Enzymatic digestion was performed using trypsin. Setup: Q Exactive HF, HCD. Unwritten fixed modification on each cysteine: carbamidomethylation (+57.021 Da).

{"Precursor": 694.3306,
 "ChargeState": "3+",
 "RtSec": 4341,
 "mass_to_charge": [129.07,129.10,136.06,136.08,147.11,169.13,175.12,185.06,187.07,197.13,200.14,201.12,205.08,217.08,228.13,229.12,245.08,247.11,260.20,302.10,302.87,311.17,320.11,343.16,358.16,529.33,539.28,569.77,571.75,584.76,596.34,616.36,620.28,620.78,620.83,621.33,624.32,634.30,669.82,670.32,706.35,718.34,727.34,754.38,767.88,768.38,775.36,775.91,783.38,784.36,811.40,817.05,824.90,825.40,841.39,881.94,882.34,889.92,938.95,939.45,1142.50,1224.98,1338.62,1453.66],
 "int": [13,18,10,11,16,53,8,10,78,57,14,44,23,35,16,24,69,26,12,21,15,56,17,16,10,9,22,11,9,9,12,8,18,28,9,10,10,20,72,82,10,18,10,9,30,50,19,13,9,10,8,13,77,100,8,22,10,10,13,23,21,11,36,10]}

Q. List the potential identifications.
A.
- VPPPRS[+79.9663]PQAQEAPVNIDEG 0.99

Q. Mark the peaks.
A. 169.13 = a2, 187.07 = y2-H2O, 197.13 = b2, 205.08 = y2, 302.10 = y3-H2O, 311.17 = int. PVN, 320.11 = y3, 343.16 = int. NID, 358.16 = int. IDE, 539.28 = int. PVNID, 569.77 = b10++, 616.36 = b6-H3PO4, 620.83 = b12-H3PO4++, 621.33 = b12-H3PO4++ iso1, 634.30 = b11++, 669.82 = b12++, 670.32 = b12++ iso1, 718.34 = b13++, 767.88 = b14++, 768.38 = b14++ iso1, 775.91 = b15-H3PO4++, 824.90 = b15++, 825.40 = b15++ iso1, 938.95 = b17++, 939.45 = b8, 1338.62 = b12

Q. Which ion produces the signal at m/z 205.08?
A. The ion observed at m/z 205.08 is y2. It represents the last 2 residues (EG), charge 1+.

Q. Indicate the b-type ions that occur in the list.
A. b2, b8, b10, b11, b12, b13, b14, b15 and b17.

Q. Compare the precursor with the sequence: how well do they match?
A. The calculated m/z comes out at 694.3282, for an error of +3.5 ppm.